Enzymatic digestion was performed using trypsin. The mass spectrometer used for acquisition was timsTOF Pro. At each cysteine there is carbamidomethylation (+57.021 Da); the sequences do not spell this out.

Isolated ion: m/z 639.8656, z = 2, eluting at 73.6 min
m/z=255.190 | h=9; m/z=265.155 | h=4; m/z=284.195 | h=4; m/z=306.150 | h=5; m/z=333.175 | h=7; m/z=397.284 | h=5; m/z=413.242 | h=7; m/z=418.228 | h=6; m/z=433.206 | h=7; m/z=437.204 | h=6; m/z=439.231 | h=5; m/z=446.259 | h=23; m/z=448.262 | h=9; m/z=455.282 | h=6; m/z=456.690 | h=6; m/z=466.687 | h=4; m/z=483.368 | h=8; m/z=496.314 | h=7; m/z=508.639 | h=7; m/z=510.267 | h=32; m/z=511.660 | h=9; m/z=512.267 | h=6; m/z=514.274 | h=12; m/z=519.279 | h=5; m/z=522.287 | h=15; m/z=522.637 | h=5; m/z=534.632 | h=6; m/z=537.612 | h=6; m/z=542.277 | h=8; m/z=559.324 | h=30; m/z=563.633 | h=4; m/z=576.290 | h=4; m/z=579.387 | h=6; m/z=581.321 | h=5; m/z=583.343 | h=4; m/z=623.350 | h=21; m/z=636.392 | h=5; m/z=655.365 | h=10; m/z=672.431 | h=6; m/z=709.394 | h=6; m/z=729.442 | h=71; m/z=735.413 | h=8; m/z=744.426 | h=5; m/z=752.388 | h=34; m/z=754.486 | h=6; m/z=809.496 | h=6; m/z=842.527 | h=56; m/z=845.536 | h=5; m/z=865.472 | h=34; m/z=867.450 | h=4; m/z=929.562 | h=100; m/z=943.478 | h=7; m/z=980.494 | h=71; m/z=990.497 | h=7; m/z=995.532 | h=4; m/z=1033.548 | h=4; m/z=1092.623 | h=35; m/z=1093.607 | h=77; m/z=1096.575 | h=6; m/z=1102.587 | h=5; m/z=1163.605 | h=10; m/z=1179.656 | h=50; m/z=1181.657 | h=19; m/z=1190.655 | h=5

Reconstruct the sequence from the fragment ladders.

The 2+ precursor at m/z 639.8656 corresponds to a neutral mass of 1277.717 Da.

y ladder as read from the C-terminus, with water plus a proton (19.018) as the base:
y 333.175: +314.157 = maybe K + W, or Q + W; order not shown
y 446.259: +113.084 = L/I
y 672.431: +226.172 = tentatively L/I + L/I
y 729.442: +57.011 = G
y 842.527: +113.085 = L/I
y 929.562: +87.035 = S
y 1092.623: +163.061 = Y
y 1179.656: +87.033 = S
Delta (MH+ - last y): 99.07 = V

Sequence with mass gaps: VSYSLG[226.172]L[314.157]. L = Leu or Ile.

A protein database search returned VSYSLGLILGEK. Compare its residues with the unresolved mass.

Gap 226.172 -> LI (226.168)
Gap 314.157 -> GEK (314.159)
Its calculated mass is 1277.723 Da, and the precursor gives 1277.717.

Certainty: secure
Marked peaks: 284.20 (internal LGL), 333.18 (y3), 437.20 (b4), 446.26 (y4), 581.32 (y11-H2O²⁺), 672.43 (y6), 729.44 (y7), 842.53 (y8), 929.56 (y9), 1092.62 (y10), 1179.66 (y11)
Another precursor seems to contribute: LALDLEIATYR [z=2] - 439.23 (y3), 510.27 (y4), 623.35 (y5), 655.37 (b6), 752.39 (y6), 865.47 (y7), 980.49 (y8)